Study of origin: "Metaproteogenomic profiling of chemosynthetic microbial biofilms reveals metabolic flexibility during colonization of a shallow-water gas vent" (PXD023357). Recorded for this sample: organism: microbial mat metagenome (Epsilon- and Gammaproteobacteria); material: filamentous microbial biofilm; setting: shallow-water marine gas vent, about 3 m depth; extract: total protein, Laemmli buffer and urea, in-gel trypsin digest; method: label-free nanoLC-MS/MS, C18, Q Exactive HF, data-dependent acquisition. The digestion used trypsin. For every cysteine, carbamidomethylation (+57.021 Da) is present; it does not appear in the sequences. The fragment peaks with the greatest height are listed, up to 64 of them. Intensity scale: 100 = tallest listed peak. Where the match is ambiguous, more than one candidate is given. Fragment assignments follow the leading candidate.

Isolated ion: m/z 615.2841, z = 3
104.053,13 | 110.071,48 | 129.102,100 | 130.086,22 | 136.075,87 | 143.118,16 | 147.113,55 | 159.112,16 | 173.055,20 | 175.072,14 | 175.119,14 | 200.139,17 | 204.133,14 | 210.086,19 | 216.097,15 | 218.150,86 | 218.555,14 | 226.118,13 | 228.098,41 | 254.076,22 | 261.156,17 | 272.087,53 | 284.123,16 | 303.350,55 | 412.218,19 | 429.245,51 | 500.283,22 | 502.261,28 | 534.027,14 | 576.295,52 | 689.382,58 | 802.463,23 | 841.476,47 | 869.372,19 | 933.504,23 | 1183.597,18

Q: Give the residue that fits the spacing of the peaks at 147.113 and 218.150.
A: Delta = 71.037; match: alanine (A) (residue mass 71.037).

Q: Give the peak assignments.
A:
104.053	immonium M
129.102	y1-H2O
130.086	y1-NH3
136.075	immonium Y
147.113	y1
173.055	b2
200.139	y2-H2O
216.097	internal GTG
218.150	y2
576.295	y5
689.382	y6
802.463	y7
933.504	y8
1183.597	y10

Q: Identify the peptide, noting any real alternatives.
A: DGTGDNTSYMIIDKDAK (confidence 0.99)

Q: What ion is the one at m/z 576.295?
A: m/z 576.295 = y5; the last 5 residues (DKDAK), charge 1+.